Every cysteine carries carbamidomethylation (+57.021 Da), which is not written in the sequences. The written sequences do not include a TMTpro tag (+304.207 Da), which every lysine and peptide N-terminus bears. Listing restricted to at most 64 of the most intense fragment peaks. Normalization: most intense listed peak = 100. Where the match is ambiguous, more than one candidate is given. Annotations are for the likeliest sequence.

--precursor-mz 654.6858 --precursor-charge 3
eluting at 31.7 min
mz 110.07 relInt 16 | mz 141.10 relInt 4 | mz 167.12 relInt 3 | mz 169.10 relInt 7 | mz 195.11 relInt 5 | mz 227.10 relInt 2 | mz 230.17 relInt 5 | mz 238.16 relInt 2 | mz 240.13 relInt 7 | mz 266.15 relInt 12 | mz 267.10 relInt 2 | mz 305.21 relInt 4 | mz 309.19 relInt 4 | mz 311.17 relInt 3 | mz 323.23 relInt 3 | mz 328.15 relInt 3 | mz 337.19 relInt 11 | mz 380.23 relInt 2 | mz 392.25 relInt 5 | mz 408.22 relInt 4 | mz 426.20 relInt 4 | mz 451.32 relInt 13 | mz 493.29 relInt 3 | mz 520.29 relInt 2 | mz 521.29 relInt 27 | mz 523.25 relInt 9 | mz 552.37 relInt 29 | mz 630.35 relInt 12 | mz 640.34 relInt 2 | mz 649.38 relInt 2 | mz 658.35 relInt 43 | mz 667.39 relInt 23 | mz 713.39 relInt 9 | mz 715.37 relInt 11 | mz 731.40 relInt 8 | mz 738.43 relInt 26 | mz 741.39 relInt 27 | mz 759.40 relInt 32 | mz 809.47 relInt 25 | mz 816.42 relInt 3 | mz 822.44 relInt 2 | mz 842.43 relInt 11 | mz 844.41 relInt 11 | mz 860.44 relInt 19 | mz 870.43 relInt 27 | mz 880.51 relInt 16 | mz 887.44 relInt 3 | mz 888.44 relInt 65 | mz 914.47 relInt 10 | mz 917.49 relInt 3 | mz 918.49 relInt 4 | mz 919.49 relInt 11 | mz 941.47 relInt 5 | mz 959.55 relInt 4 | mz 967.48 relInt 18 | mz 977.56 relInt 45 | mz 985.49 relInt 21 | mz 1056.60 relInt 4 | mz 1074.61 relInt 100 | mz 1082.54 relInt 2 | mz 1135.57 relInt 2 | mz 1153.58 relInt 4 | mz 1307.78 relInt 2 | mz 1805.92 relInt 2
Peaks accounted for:
- y(1) +K, 451.32
- y(2) +T, 552.37
- y(3) +D, 667.39
- y(4) +A, 738.43
- y(5) +A, 809.47
- y(6) +A, 880.51
- y(7) +P, 977.56
- y(8) +P, 1074.61
- b(1) +S, 392.25
- b(2) +E, 521.29
- b(3) +H, 658.35
- b(4) +T, 759.40
- b(5) +E, 888.44
- b(6) +P, 985.49
- b(7) +P, 1082.54
- b(8) +A, 1153.58
- y(3)-H2O, 649.38
- y(7)-H2O, 959.55
- y(8)-H2O, 1056.60
- b(3)-H2O, 640.34
- b(4)-H2O, 741.39
- b(5)-H2O, 870.43
- b(6)-H2O, 967.48
- b(8)-H2O, 1135.57
- a(2), 493.29
- a(3), 630.35
- a(4), 731.40
- a(5), 860.44
- int. PA-CO, 141.10
- int. PP-CO, 167.12
- int. PA, 169.10
- int. PP, 195.11
- int. EP, 227.10
- int. PAA, 240.13
- int. PPA, 266.15
- int. PAAA, 311.17
- int. TEP, 328.15
- int. PPAA, 337.19
- int. PPAAA, 408.22
- int. PAAAD, 426.20
- int. PPAAAD, 523.25
- immonium H, 110.07
- intact tag, 305.21
Proposed peptide: SEHTEPPAAADTK
P(correct): 99%
Other contenders: none close
Chemical formula: C72[13C]14H138N18[15N]4O29; Calculated mass: 1961.0351 Da; Precursor error: +0.2 ppm; Protein match: Na(+)/H(+) exchange regulatory cofactor NHE-RF1 (Nherf1, Q9JJ19); Location: 117-129; Residues whose order the peaks leave open: none

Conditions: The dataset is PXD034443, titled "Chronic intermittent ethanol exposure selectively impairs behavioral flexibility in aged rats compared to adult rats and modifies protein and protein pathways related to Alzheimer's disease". Sample origin: Rattus norvegicus. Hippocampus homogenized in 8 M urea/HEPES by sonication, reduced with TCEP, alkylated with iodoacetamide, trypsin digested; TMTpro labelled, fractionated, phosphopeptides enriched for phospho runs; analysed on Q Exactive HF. Conditions of this sample: material: hippocampus; time: young adult (8 weeks old at start); tmt mix: ethanol gavage and water gavage rats; fraction: 12. The digestion used trypsin. The mass spectrometer was Q Exactive HF.